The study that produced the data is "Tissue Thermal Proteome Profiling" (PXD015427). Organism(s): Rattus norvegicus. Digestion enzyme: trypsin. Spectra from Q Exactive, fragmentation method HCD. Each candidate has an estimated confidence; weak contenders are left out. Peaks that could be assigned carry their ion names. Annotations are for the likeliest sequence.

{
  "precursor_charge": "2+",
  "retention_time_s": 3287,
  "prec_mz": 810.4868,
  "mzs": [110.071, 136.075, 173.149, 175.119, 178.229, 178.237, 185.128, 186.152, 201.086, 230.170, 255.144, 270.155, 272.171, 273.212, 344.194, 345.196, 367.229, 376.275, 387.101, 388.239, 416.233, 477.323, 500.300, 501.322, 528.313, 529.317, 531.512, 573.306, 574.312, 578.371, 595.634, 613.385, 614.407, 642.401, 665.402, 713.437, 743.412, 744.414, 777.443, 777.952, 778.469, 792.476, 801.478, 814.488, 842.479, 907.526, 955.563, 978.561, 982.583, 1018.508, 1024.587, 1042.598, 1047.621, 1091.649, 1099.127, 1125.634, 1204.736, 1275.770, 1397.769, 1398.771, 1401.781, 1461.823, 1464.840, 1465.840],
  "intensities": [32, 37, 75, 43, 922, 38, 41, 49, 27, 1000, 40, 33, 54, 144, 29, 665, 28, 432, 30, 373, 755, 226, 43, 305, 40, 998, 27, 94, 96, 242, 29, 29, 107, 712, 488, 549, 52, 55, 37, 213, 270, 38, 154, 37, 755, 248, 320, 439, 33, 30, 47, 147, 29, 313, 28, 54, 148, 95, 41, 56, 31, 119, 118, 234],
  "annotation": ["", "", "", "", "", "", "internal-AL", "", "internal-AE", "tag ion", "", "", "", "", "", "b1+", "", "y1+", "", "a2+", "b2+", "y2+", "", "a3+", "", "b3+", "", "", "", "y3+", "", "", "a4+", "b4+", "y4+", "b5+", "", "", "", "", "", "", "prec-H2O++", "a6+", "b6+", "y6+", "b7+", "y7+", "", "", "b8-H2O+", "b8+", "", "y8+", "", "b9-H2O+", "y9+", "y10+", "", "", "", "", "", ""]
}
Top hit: [TMT6plex]-DALLAELSTTK[TMT6plex] (99%)
Modified residues: a TMT 6/10/11-plex tag on the N-terminus and a TMT 6/10/11-plex tag on K11
Chemical formula: C66[13C]8H128N14[15N]2O23
Calculated monoisotopic mass: 1618.9547 Da
Mass error: +2.7 ppm
Bond coverage: 10 of 10
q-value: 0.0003
Protein match: Early endosome antigen 1 (Eea1, A0A8I6AIN6)
Species: Rattus norvegicus
Precursor neutral mass: 1618.959 Da